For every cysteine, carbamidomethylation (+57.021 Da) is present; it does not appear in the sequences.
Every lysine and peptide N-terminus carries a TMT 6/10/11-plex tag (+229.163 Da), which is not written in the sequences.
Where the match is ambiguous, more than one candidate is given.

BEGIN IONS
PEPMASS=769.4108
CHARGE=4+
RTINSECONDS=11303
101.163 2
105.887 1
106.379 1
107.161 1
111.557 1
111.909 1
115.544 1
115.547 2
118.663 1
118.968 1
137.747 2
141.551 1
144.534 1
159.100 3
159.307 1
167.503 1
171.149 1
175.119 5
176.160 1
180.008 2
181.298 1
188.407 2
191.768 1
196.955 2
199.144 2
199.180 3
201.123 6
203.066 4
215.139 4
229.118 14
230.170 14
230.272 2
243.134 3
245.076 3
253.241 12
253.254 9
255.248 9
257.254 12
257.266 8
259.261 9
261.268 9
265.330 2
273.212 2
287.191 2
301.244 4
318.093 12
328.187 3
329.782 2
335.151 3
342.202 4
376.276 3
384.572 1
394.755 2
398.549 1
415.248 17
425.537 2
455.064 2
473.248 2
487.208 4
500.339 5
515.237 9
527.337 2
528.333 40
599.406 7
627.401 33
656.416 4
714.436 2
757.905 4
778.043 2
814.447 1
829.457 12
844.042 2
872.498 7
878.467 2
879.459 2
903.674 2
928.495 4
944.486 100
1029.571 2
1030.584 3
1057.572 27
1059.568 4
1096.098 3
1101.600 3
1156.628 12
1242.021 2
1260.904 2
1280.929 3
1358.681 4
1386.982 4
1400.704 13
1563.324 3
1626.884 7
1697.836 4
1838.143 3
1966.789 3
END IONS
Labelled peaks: int VV-CO = 171.149 | y1 = 175.119 | int VV = 199.144 | int DL-CO = 201.123 | int SD = 203.066 | int EL-CO = 215.139 | int DL = 229.118 | whole tag = 230.170 | int EL = 243.134 | int DE = 245.076 | b1 = 287.191 | int SDD = 318.093 | int DLV = 328.187 | y2 = 335.151 | int VEL = 342.202 | b2 = 415.248 | a3 = 500.339 | y4-CH4SO = 515.237 | b3 = 528.333 | a4 = 599.406 | b4 = 627.401 | b5 = 714.436 | b6 = 829.457 | y5-CH4SO = 872.498 | b7 = 944.486 | a8 = 1029.571 | b8 = 1057.572 | b9 = 1156.628 | y10-CH4SO = 1400.704 | y12-CH4SO = 1626.884
Ranked matches:
  GQLVSDDLVVELIDENLGKPM(+15.99)CR (confident, 99%)
Mods: oxidation on M21 | Monoisotopic mass: 3073.6194 Da | Precursor error: -1.7 ppm | Cleavages seen: 11 of 22 | Protein match: Adenylate kinase (MGAL_10B014075, A0A8B6GKD6) | Residues: 68-90 | Protein's organism: Mytilus galloprovincialis | Measured neutral mass: 3073.614 Da | Order not fixed by the main ion series: V10-M21

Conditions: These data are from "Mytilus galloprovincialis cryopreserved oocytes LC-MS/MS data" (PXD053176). The sample analysed here came from Mytilus galloprovincialis. Conditions of this sample: material: oocytes; multiplexed conditions: seawater control, DMSO 1.5 M, ethylene glycol 1.5 M, each cryoprotectant with flash freezing or monitored slow freezing; fraction: 5. Proteins were subjected to digestion with trypsin. The instrument in this experiment was LTQ Orbitrap Elite.